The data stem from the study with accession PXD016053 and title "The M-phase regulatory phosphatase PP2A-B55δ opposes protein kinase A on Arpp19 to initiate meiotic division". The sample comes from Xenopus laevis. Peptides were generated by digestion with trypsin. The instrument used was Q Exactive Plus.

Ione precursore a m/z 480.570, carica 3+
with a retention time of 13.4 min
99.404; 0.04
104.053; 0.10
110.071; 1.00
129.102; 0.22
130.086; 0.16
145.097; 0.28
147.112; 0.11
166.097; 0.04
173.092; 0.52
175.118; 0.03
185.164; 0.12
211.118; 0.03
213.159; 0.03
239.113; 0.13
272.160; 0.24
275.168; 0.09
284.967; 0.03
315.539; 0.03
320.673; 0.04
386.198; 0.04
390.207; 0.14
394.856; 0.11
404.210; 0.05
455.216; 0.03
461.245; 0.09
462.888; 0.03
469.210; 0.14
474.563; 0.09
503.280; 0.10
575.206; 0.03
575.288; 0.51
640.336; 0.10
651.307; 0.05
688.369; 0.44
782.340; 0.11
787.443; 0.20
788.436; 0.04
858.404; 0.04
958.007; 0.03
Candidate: HTTELSMHVEGAK - secure
Mods: none
Theoretical neutral mass: 1438.6875 Da
Intensity explained: 46%
Backbone bonds with an ion: 9 of 12
Residues whose order the peaks leave open: H1-T2, T3-E4, G11-A12
Peak assignments:
104.053,imm. M
110.071,imm. H
129.102,y1-H2O
130.086,y1-NH3
147.112,y1
211.118,a2
239.113,b2
275.168,y3
320.673,y6²⁺
386.198,y7²⁺
404.210,y4
469.210,b4
474.563,precursor-H2O³⁺
503.280,y5
640.336,y6
651.307,b6-H2O
782.340,b7-H2O
858.404,y8
Probably co-isolated: TAVINAASGR (2+), giving b2 173.092, y1 175.118, b3 272.160, y4 390.207, y5 461.245, y6 575.288, y7 688.369, y8 787.443